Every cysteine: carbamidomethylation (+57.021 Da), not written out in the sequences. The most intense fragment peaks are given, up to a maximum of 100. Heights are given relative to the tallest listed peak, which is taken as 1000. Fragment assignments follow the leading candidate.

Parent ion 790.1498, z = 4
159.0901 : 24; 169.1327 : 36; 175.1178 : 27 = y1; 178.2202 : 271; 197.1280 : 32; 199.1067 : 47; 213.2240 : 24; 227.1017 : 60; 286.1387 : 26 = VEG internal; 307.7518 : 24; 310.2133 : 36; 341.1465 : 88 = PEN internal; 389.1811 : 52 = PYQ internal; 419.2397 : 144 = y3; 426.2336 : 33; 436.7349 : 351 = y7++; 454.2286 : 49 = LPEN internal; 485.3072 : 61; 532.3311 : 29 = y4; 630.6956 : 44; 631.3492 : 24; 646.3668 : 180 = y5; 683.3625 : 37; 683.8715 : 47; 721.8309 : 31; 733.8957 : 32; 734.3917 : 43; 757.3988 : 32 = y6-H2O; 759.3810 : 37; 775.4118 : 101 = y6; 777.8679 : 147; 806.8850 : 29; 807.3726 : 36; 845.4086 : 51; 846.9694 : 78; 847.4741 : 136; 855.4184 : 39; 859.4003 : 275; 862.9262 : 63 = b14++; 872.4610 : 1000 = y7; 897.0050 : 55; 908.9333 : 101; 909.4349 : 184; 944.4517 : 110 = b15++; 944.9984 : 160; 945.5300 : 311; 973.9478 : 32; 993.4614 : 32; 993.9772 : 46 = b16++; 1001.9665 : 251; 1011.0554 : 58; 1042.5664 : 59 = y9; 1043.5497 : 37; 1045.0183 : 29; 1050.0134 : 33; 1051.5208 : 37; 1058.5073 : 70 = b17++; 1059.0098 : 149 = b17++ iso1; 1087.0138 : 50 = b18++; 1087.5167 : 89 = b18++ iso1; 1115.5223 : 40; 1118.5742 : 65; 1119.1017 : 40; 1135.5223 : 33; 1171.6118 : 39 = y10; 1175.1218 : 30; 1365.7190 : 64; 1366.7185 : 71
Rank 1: AVPYQK(+114.04)FEAHPNDLYVEGLPENIPFR
Reliability: high
Modified residues: a diglycine remnant of ubiquitin on K6; Monoisotopic mass: 3156.5669 Da; Intensity explained: 45%; Source protein: General transcription factor II-I (GTF2I, P78347); Location: 489-514; Organism: Homo sapiens; Measured neutral mass: 3156.570 Da

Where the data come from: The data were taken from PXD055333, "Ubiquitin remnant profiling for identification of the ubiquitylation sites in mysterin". Source organism: Homo sapiens. The sample: strain: HEK293T; material: cells; genotype: mysterin RING finger and ATPase mutant (H4014N/K2426A/K2775A) overexpression; extract: K-ε-GG ubiquitin remnant peptide enrichment. Cleavage enzyme: trypsin. The fragmentation method was HCD, and the measurements were made on Orbitrap Fusion Lumos.